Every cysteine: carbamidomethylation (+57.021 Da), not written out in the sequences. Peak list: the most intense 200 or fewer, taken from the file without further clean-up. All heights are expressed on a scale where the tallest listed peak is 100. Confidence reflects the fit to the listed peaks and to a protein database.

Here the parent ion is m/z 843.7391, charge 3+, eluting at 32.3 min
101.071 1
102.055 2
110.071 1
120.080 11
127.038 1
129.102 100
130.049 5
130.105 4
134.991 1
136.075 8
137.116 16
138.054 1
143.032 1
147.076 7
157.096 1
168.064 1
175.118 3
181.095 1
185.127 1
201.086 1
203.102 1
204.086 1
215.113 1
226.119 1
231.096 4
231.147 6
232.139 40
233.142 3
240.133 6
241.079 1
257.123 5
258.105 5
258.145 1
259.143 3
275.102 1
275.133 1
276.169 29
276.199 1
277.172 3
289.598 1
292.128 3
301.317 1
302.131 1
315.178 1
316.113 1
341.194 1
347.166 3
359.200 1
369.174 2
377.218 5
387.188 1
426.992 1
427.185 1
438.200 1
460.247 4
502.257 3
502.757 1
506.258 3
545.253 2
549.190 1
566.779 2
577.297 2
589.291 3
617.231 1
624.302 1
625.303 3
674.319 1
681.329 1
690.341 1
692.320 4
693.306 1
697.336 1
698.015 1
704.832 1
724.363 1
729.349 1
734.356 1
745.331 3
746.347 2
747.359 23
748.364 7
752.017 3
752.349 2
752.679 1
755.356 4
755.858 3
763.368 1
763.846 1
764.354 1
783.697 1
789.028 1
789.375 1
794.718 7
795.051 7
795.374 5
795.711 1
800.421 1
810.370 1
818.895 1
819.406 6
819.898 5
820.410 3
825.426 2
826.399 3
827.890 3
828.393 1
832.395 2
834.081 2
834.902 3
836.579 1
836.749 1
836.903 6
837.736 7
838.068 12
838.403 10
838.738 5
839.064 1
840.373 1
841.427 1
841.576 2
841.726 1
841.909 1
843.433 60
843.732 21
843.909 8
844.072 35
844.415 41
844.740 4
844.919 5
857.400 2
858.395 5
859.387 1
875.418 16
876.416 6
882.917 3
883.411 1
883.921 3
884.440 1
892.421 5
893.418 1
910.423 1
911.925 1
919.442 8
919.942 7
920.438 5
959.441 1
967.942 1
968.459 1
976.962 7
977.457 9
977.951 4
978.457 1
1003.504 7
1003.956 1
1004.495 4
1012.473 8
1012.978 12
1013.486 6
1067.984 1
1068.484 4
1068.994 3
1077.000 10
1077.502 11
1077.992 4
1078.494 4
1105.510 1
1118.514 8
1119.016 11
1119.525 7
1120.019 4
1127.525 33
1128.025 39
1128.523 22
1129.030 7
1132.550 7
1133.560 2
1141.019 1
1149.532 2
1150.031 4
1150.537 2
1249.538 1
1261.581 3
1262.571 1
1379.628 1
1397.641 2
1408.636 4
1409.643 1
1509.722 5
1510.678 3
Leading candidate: FKTEADAEKTFEEKQGTEIDGR 0.99
Modified residues: none; Molecular formula: C108H169N29O41; Mass error: -3.0 ppm; Explained intensity: 62%; Cleavages seen: 21 of 21; Species: Homo sapiens; Measured neutral mass: 2528.195 Da; Order not fixed by the main ion series: none
Interpreted peaks: y1 +R = 175.12 | y2 +G = 232.14 | y3 +D = 347.17 | y4 +I = 460.25 | y5 +E = 589.29 | y6 +T = 690.34 | y7 +G = 747.36 | y8 +Q = 875.42 | y9 +K = 1003.50 | y9^2 = 502.26 | y10 +E = 1132.55 | y10^2 = 566.78 | y11 +E = 1261.58 | y12^2 +F = 704.83 | y13 +T = 1509.72 | y13^2 = 755.36 | y14^2 +K = 819.41 | y15^2 +E = 883.92 | y16^2 +A = 919.44 | y17^2 +D = 976.96 | y18^2 +A = 1012.47 | y19^2 +E = 1077.00 | y20^2 +T = 1127.53 | y20^3 = 752.02 | y21^3 +K = 794.72 | b2 +FK = 276.17 | b3 +T = 377.22 | b4 +E = 506.26 | b5 +A = 577.30 | b6 +D = 692.32 | b7 +A = 763.37 | b12 = 1397.64 | b13^2 +E = 763.85 | b14^2 +K = 827.89 | b20^2 = 1149.53 | y2-17 = 215.11 | y7-18 = 729.35 | y8-18 = 857.40 | y8-17 = 858.40 | y13-18^2 = 746.35 | y17-18^2 = 967.94 | y17-17^2 = 968.46 | y18-17^2 = 1003.96 | y19-18^2 = 1067.98 | y19-17^2 = 1068.48 | y20-18^2 = 1118.51 | b2-17 = 259.14 | b3-18 = 359.20 | b6-18 = 674.32 | b12-18 = 1379.63 | b14-18^2 = 818.90 | b15-18^2 = 882.92 | b16-17^2 = 911.93 | b20-17^2 = 1141.02 | p-18^3 = 837.74 | p-17^3 = 838.07 | p^3 = 843.73 | internal EA = 201.09 | internal TE-28 = 203.10 | internal TE = 231.10 | internal EK-18 = 240.13 | internal ADA = 258.11 | internal EK = 258.15 | internal TEA = 302.13 | internal EAD = 316.11 | internal EEK-18 = 369.17 | internal EEK = 387.19 | immonium Q = 101.07 | immonium E = 102.06 | immonium F = 120.08 | y2 isotope = 233.14 | b2 isotope = 277.17 | y9^2 isotope = 502.76 | y7 isotope = 748.36 | y20^3 isotope = 752.35 | y20^3 2nd isotope = 752.68 | y13^2 isotope = 755.86 | b13^2 isotope = 764.35 | y21^3 isotope = 795.05 | b14^2 isotope = 828.39 | p-17^3 isotope = 838.40 | p-17^3 2nd isotope = 838.74 | p^3 isotope = 844.07 | y8 isotope = 876.42 | b15-18^2 isotope = 883.41 | y16^2 isotope = 919.94 | y16^2 2nd isotope = 920.44 | y17^2 isotope = 977.46 | y17^2 2nd isotope = 977.95 | y17^2 3rd isotope = 978.46 | y18^2 isotope = 1012.98 | y18^2 2nd isotope = 1013.49 | y19-17^2 isotope = 1068.99 | y19^2 isotope = 1077.50 | y20-18^2 isotope = 1119.02 | y20-18^2 2nd isotope = 1119.53 | y20-18^2 3rd isotope = 1120.02 | y20^2 isotope = 1128.03 | y20^2 2nd isotope = 1128.52 | y20^2 3rd isotope = 1129.03 | y10 isotope = 1133.56 | b20^2 isotope = 1150.03 | b20^2 2nd isotope = 1150.54

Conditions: In terms of species, the sample is from Homo sapiens. Recorded for this sample: material: cell lysate; method: SILAC, Q Exactive; silac pair: MCF-10A vs MCF-7. Fragmentation mode: HCD.